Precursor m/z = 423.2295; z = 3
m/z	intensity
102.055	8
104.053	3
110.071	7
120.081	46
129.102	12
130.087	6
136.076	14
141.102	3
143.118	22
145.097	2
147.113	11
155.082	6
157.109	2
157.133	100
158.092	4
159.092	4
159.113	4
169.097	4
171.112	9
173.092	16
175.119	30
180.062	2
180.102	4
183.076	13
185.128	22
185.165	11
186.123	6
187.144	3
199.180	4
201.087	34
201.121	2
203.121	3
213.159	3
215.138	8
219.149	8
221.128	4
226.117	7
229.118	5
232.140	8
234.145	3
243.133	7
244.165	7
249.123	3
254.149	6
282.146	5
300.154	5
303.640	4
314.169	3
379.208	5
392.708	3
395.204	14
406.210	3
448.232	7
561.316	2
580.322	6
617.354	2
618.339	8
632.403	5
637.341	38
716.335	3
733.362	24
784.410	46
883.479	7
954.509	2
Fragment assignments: 175.119 y1, 232.140 y2, 395.204 y3, 580.322 y4, 637.341 y5, 784.410 y6, 392.708 y6 2+, 883.479 y7, 954.509 y8, 185.128 b2, 314.169 b3, 157.109 y1-H2O, 158.092 y1-NH3, 157.133 a2, 143.118 internal-AV-CO, 171.112 internal-AV, 173.092 internal-EA-CO, 183.076 internal-EA-H2O, 201.087 internal-EA, 215.138 internal-LE-CO, 243.133 internal-LE, 282.146 internal-EAV-H2O, 300.154 internal-EAV, 406.210 internal-GK[+57.0215]Y, 102.055 imm(E), 120.081 imm(F), 136.076 imm(Y)
Top hit: ALEAVFGK[+57.0215]YGR
Certainty: highly likely, 90%
Mods: carbamidomethylation on K8 | Calculated monoisotopic mass: 1266.6721 Da | Error: -4.3 ppm | Matched intensity: 70% | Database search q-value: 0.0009 | From protein: RNA-binding motif protein, X chromosome (RBMX, P38159) | Neutral mass: 1266.667 Da

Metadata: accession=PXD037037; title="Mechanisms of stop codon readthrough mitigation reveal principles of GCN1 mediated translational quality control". The study covers Caenorhabditis elegans and Homo sapiens. Peptides were generated by digestion with trypsin. Tandem mass spectra were obtained on Q Exactive HF by means of HCD fragmentation.